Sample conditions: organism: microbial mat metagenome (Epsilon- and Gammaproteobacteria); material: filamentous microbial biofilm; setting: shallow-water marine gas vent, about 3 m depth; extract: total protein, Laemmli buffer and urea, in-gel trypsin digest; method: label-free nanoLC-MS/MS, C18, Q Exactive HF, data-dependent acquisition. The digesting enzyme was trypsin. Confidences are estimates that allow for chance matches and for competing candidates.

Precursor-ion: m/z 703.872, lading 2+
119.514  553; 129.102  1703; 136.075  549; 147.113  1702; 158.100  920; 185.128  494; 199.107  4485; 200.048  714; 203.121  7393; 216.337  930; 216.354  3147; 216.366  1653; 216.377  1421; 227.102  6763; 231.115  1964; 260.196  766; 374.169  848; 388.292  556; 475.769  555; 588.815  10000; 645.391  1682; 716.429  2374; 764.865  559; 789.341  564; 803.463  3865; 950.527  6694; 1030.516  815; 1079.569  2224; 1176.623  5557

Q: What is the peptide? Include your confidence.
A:
* MVPEFSAAADKLK, 99%

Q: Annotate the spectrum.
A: y1-H2O 129.102, y1 147.113, int PE-CO 199.107, a2 203.121, int PE 227.102, b2 231.115, y2 260.196, int PEF 374.169, y3 388.292, y9++ 475.769, y11++ 588.815, y6 645.391, y7 716.429, y8 803.463, y9 950.527, y10 1079.569, y11 1176.623